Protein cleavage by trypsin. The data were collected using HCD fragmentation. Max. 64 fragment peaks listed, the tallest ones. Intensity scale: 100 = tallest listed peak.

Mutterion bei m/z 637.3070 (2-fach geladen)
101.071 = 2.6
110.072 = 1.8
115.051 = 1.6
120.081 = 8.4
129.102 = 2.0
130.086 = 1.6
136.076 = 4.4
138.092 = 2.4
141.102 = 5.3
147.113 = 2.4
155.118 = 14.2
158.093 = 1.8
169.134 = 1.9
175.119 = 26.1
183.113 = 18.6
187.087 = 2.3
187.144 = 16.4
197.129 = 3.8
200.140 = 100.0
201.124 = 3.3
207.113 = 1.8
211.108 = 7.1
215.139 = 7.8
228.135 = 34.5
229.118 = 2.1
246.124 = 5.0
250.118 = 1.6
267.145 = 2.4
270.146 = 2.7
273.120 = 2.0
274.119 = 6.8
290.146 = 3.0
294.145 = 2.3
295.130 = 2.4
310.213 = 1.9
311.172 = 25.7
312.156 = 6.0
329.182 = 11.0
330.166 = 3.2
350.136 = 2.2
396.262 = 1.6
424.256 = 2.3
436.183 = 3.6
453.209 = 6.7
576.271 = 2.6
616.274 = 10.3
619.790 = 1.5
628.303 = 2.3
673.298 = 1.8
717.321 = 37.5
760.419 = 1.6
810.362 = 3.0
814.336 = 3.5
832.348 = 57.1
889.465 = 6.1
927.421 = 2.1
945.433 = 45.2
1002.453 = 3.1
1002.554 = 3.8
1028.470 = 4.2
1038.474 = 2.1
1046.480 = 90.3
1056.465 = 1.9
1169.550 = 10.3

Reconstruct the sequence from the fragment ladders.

Taking the precursor at m/z 637.3070 with its charge of 2+, we get a neutral mass of 1272.599 Da.

In the y series, reading runs from the C-terminus and begins at water plus a proton (19.018):
y1 175.119: +156.101 = R
y2 290.146: +115.027 = D
y3 453.209: +163.063 = Y
y4 616.274: +163.065 = Y
y5 717.321: +101.047 = T
y6 832.348: +115.027 = D
y7 945.433: +113.085 = L/I
y8 1046.480: +101.047 = T
The gap from the last y ion to the whole peptide (MH+) is 227.13, which corresponds to maybe A + R, or L/I + N, or Q + V; order not shown

b series, N-terminal end first, starting from the mass of a proton (1.007):
b2 228.135: +227.128 = maybe A + R, or L/I + N, or Q + V; order not shown
b3 329.182: +101.047 = T

These singly charged ions give only part of the sequence: <gap 227.128>TLDTYYDR. Leu and Ile weigh the same, so both are written L.

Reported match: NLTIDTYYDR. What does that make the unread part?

NL weighs 227.127, for the gap of 227.128.
The whole peptide comes to 1272.599 Da, against 1272.599 measured.

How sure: near certain
Identified fragments: 136.08 [Y immonium]; 158.09 [y1-17]; 175.12 [y1]; 187.14 [internal LT-28]; 197.13 [internal LT-18]; 200.14 [a2]; 201.12 [internal ID-28]; 211.11 [b2-17]; 215.14 [internal LT]; 228.14 [b2]; 229.12 [internal ID]; 273.12 [y2-17]; 290.15 [y2]; 311.17 [b3-18]; 312.16 [b3-17]; 329.18 [b3]; 330.17 [internal TID]; 424.26 [b4-18]; 436.18 [y3-17]; 453.21 [y3]; 616.27 [y4]; 628.30 [parent-18^2]; 717.32 [y5]; 814.34 [y6-18]; 832.35 [y6]; 927.42 [y7-18]; 945.43 [y7]; 1028.47 [y8-18]; 1046.48 [y8]